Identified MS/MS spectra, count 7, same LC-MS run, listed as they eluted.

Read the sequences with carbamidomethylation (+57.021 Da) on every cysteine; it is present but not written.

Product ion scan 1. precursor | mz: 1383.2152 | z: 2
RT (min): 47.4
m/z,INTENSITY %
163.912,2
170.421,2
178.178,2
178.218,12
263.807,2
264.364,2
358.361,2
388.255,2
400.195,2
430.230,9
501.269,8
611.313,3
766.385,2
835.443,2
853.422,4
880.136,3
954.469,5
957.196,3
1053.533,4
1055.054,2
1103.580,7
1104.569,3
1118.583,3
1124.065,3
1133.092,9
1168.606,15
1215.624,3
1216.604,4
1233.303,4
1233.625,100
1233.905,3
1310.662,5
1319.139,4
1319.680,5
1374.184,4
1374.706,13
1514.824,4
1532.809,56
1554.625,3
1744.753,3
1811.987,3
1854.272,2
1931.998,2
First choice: YSKNILDRQDPPSVVVTSHQAPGEK, probable
Modifications: none; Matched intensity: 72%; Bond coverage: 8 of 24; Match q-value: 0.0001
Explained peaks: y4 = 430.230; y5 = 501.269; y7 = 766.385; y8 = 853.422; y9 = 954.469; y10 = 1053.533; y15 = 1532.809; y18 = 1931.998; b10 = 1233.625; b20++ = 1133.092; b21++ = 1168.606; y6-H2O = 611.313; b10-H2O = 1215.624; b10-NH3 = 1216.604; precursor-NH3++ = 1374.706; int DRQ = 400.195

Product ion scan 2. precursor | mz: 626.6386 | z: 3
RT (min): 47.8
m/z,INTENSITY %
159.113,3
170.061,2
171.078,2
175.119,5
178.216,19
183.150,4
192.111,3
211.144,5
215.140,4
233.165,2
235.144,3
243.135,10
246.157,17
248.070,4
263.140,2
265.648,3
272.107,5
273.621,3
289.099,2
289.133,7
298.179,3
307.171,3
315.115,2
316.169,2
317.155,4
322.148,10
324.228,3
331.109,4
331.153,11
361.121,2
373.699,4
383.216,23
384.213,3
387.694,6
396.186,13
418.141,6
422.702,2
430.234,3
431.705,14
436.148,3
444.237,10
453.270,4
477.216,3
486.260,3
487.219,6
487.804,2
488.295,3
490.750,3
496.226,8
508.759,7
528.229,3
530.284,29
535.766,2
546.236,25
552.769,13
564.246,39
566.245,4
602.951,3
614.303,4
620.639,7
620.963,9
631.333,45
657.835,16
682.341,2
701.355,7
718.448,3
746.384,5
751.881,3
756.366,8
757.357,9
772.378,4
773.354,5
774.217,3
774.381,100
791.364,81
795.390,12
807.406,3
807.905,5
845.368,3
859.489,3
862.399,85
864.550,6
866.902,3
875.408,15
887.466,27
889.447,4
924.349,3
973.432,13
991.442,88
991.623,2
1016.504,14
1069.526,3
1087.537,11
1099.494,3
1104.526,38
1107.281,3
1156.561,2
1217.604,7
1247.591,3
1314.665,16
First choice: KCSTSPLLEACTFHRA, confident
Modifications: only the fixed ones; Matched intensity: 87%; Bond coverage: 14 of 15; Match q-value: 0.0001
Explained peaks: y2 = 246.157; y3 = 383.216; y3++ = 192.111; y4 = 530.284; y4++ = 265.648; y5 = 631.333; y5++ = 316.169; y6 = 791.364; y6++ = 396.186; y7 = 862.399; y7++ = 431.705; y8 = 991.442; y8++ = 496.226; y9 = 1104.526; y9++ = 552.769; y10 = 1217.604; y11 = 1314.665; y11++ = 657.835; y12++ = 701.355; y13++ = 751.881; y14++ = 795.390; y15++ = 875.408; b2 = 289.133; b4 = 477.216; b5 = 564.246; b6++ = 331.153; b7 = 774.381; b7++ = 387.694; b8 = 887.466; b8++ = 444.237; b9 = 1016.504; b9++ = 508.759; b10 = 1087.537; b11 = 1247.591; y5-NH3 = 614.303; y6-H2O = 773.354; y7-NH3 = 845.368; y7-H2O++ = 422.702; y8-H2O = 973.432; y8-H2O++ = 487.219; y15-NH3++ = 866.902; b2-NH3 = 272.107; b5-H2O = 546.236; b5-H2O++ = 273.621; b6-H2O++ = 322.148; b7-H2O = 756.366; b7-NH3 = 757.357; b10-H2O = 1069.526; b10-NH3++ = 535.766; a7 = 746.384; precursor-H2O+++ = 620.639; precursor-NH3+++ = 620.963; int PL-CO = 183.150; int PL = 211.144; int LE-CO = 215.140; int LE = 243.135; int CS = 248.070; int SPL = 298.179; int PLL = 324.228; int EAC = 361.121; int CSTS = 436.148; int PLLE = 453.270

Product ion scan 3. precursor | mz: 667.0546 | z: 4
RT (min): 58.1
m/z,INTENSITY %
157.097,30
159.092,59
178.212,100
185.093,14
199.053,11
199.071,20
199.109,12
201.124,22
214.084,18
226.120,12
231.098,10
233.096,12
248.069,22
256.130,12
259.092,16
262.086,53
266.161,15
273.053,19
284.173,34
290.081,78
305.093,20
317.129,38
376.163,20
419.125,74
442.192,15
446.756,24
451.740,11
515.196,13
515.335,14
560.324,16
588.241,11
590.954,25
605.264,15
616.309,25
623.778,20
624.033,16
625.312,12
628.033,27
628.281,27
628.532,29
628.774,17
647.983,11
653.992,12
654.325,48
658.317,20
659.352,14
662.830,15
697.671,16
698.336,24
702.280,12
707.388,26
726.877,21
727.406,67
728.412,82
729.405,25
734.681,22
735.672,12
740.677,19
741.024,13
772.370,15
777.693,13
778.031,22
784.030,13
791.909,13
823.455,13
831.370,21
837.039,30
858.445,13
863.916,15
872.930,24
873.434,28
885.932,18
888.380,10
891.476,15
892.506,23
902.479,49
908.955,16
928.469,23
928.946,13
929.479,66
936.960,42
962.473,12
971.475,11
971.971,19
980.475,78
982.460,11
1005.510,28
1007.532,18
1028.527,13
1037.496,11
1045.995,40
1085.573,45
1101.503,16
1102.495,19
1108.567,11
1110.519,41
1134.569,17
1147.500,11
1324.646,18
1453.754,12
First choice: GVCEEMSGAYEKTDTDGKFLYHK, confident
Modifications: only the fixed ones; Matched intensity: 36%; Bond coverage: 14 of 22; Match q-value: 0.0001
Explained peaks: y2 = 284.173; y4 = 560.324; y5 = 707.388; y7 = 892.506; y7++ = 446.756; y8 = 1007.532; y11 = 1324.646; y11++ = 662.830; y12++ = 726.877; y14++ = 872.930; y16++ = 936.960; y17++ = 980.475; y17+++ = 653.992; y18++ = 1045.995; y18+++ = 697.671; y19++ = 1110.519; y19+++ = 740.677; y21+++ = 837.039; y21++++ = 628.033; b2 = 157.097; b3 = 317.129; y2-H2O = 266.161; y11-NH3++ = 654.325; y17-H2O++ = 971.475; y17-NH3++ = 971.971; y19-H2O++ = 1101.503; int CEE = 419.125; y21++++ iso1 = 628.281; y21++++ iso2 = 628.532; y14++ iso1 = 873.434

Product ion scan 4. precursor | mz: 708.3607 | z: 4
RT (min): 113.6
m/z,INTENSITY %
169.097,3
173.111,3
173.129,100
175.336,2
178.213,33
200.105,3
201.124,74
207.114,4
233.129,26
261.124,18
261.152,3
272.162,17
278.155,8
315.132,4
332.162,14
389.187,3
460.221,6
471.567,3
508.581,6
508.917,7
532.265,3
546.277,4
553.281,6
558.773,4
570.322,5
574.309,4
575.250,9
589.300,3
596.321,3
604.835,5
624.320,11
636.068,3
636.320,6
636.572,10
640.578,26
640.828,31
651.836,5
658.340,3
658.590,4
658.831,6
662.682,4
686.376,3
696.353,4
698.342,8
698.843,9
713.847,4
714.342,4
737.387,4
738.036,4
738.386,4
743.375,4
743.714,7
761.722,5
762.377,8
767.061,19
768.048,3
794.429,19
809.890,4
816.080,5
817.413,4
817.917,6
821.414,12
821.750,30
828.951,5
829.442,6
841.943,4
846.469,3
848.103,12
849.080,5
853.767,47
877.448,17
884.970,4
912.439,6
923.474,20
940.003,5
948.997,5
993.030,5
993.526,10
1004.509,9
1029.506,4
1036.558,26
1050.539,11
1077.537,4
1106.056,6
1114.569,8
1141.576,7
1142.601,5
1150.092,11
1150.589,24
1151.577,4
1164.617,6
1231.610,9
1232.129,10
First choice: SLAPYAQDAQEKLNHQLEGLAFQMK, confident
Modifications: none; Matched intensity: 69%; Bond coverage: 16 of 24; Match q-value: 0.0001
Explained peaks: y2 = 278.155; y4 = 553.281; y5 = 624.320; y7 = 794.429; y8 = 923.474; y9 = 1036.558; y10 = 1164.617; y14++ = 828.951; y17++ = 993.030; y18++ = 1050.539; y19++ = 1114.569; y19+++ = 743.375; y20++ = 1150.092; y20+++ = 767.061; y21++ = 1231.610; y21+++ = 821.414; y22+++ = 853.767; y22++++ = 640.578; y23+++ = 877.448; y23++++ = 658.340; b2 = 201.124; b3 = 272.162; b12++ = 651.836; y2-NH3 = 261.124; y3-NH3 = 389.187; y10-NH3++ = 574.309; y15-NH3++ = 884.970; y16-NH3++ = 948.997; y19-NH3++ = 1106.056; y20-NH3++ = 1141.576; b7-NH3 = 714.342; a2 = 173.129; int AP = 169.097; int AQ = 200.105; int AQD = 315.132; int APY = 332.162; int PYAQ = 460.221; int PYAQD = 575.250; y22++++ iso1 = 640.828; y23++++ iso1 = 658.590; y19+++ iso1 = 743.714; y21+++ iso1 = 821.750; y17++ iso1 = 993.526; y20++ iso1 = 1150.589

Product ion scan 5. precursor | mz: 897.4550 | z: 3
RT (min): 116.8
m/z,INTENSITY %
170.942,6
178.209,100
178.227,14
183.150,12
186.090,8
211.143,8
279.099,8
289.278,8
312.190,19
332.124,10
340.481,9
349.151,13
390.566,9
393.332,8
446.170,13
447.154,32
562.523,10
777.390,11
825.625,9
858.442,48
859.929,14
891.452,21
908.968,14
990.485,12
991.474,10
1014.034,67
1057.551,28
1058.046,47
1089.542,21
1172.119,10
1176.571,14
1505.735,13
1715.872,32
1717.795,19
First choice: QGYDLSPLTPLSELSVQCNRGEVK, probable
Modifications: only the fixed ones; Matched intensity: 65%; Bond coverage: 10 of 23; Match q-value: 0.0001
Explained peaks: y8 = 990.485; y9 = 1089.542; y10 = 1176.571; y13 = 1505.735; y15 = 1715.872; y15++ = 858.442; y16++ = 908.968; y18++ = 1014.034; y19++ = 1057.551; b2 = 186.090; b3 = 349.151; b3-NH3 = 332.124; b4-H2O = 446.170; b4-NH3 = 447.154; precursor-H2O+++ = 891.452; int PL-CO = 183.150; int PL = 211.143; int YD = 279.099; int PLT = 312.190; y19++ iso1 = 1058.046

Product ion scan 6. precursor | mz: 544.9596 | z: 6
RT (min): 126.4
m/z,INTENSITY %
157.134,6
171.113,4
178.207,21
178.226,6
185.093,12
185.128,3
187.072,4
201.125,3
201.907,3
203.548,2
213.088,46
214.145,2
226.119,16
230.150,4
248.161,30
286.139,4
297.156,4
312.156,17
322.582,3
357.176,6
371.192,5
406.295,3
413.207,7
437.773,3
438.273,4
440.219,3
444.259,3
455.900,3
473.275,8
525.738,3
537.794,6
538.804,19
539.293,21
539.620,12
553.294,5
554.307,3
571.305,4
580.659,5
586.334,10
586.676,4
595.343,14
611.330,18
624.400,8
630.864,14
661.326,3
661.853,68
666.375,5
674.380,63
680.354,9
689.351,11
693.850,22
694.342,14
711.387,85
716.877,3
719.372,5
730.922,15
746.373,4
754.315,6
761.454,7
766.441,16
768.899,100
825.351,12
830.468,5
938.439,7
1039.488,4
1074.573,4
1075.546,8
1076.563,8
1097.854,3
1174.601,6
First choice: VADALTLAVGHVDDMPQALSALSDLHAHKLR, confident
Modifications: none; Matched intensity: 26%; Bond coverage: 16 of 30; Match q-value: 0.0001
Explained peaks: y5 = 624.400; y6 = 761.454; y7++ = 437.773; y9++ = 538.804; y10++ = 595.343; y11++ = 630.864; y12++ = 674.380; y13++ = 730.922; y14++ = 766.441; y15++ = 830.468; y16+++ = 586.334; b2 = 171.113; b3 = 286.139; b4 = 357.176; b6 = 571.305; b14++ = 689.351; b6-H2O = 553.294; b7-H2O = 666.375; b14-H2O++ = 680.354; int PQA = 297.156; int ADAL = 371.192

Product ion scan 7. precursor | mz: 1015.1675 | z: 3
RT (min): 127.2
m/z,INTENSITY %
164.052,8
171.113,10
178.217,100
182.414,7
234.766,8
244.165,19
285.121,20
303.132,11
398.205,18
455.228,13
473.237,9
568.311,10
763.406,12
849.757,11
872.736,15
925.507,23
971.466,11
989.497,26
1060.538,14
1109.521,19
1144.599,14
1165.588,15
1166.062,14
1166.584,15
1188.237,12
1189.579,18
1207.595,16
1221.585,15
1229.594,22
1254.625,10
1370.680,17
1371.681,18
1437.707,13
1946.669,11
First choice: AVSGGTIQIENGYFVHYFAPEGLTTM[Oxidation]PK, probable
Modifications: oxidation on M26; Matched intensity: 44%; Bond coverage: 10 of 27; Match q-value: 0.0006
Explained peaks: y2 = 244.165; y7 = 763.406; y9 = 989.497; y10 = 1060.538; y11 = 1207.595; y12 = 1370.680; y21++ = 1229.594; b2 = 171.113; b6 = 473.237; b14 = 1437.707; y9-CH4SO = 925.507; y11-H2O = 1189.579; b6-H2O = 455.228; b7-H2O = 568.311; int SGGT = 303.132; y12 iso1 = 1371.681

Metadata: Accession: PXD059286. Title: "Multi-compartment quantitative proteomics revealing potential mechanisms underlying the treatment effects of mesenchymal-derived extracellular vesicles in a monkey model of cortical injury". Biological source: Macaca mulatta. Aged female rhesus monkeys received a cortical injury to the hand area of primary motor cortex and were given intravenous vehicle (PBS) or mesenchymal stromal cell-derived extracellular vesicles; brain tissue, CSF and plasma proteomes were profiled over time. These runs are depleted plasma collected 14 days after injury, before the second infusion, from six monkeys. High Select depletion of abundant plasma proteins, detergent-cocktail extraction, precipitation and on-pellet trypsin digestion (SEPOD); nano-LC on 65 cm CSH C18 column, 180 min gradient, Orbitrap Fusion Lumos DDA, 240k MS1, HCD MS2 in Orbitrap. The sample: material: depleted plasma; health: cortical injury of primary motor cortex; time: 14 days after injury (before second infusion). Digestion of the proteins employed trypsin. How were the spectra acquired? On Orbitrap Fusion Lumos, using HCD.